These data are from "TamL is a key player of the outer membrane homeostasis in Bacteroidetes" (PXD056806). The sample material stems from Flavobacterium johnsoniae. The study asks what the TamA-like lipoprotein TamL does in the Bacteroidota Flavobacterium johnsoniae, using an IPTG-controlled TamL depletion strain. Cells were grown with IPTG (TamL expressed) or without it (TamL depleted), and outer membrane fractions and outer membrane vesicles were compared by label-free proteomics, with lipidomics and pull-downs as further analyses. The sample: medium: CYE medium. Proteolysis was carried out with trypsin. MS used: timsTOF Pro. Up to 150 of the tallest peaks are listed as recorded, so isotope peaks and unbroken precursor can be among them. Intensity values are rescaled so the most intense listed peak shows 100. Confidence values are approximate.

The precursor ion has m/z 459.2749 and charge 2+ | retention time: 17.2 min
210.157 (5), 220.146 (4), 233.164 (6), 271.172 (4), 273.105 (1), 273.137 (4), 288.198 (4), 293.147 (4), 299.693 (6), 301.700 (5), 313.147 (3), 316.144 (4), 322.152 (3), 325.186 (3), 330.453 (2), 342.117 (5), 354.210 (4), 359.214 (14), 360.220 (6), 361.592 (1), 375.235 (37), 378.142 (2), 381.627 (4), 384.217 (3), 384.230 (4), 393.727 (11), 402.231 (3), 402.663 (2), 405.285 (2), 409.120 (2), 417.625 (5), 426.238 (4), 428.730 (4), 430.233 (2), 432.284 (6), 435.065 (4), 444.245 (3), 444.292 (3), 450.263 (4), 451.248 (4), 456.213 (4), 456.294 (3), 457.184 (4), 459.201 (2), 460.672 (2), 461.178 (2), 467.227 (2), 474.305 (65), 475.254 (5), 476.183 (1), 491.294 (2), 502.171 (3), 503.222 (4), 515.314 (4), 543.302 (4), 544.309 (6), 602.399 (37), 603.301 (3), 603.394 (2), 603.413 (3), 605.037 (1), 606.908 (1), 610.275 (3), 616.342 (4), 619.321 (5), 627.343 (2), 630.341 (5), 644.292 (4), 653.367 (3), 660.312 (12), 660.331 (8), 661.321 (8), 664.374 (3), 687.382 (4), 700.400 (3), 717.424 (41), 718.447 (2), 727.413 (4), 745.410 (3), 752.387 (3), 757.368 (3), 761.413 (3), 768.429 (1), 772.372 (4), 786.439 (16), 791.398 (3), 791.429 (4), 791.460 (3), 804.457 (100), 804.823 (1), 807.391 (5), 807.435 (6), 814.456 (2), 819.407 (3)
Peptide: ISDKVSLR - 0.99
Theoretical neutral mass: 916.5342 Da
Share of listed intensity explained: 57%
Bond coverage: 6 of 7
Neutral mass: 916.535 Da
Ion assignments: 804.457: y7, 474.305: y4, 717.424: y6, 375.235: y3, 602.399: y5, 786.439: y7-H2O, 359.214: y6^2, 393.727: y7-H2O^2, 301.700: y5^2, 630.341: b6, 450.263: precursor-H2O^2, 288.198: y2, 316.144: b3, 271.172: y2-NH3, 426.238: b4-H2O, 700.400: y6-NH3, 456.294: y4-H2O, 444.245: b4